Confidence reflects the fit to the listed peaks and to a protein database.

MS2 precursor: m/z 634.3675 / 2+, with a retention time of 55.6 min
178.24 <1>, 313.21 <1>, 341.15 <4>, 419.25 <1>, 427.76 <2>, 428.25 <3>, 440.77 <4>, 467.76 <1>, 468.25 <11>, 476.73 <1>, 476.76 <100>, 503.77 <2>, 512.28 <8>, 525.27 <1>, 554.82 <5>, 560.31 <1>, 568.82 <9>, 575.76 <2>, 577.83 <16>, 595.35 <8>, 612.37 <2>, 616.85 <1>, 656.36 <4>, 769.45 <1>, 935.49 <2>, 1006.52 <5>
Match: RRWLPAGDALL
Certainty: 0.99
Formula: C58H94N18O14
Calculated mass: 1266.7197 Da
Error: +0.6 ppm
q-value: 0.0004
Source protein: Elongation factor 2 (EEF2, P13639)
Position in protein: 341-351
Organism: Homo sapiens
Neutral mass: 1266.720 Da
What each peak is: 476.76 is b8++; 468.25 is b8-NH3++; 568.82 is b10++; 595.35 is b4-NH3; 512.28 is b9++; 1006.52 is b9-NH3; 341.15 is internal-PAGD; 656.36 is y7; 503.77 is b9-NH3++; 612.37 is b4; 935.49 is b8-NH3; 560.31 is b10-NH3++; 769.45 is y8; 419.25 is b7++; 525.27 is internal-PAGDAL; 313.21 is b2; 467.76 is b8-H2O++

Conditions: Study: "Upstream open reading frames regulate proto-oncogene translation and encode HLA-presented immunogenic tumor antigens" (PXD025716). The sample was prepared from Homo sapiens. Sample conditions: material: CD34-enriched hematopoietic progenitor cells from mobilized blood; clinical group: benign (no hematological malignancy); extract: HLA class I peptides (W6/32 immunoaffinity); method: nano-LC-MS/MS, Orbitrap Fusion Lumos, CID, positive. The peptides under study were measured in the absence of a protease digestion step. Acquired with CID fragmentation.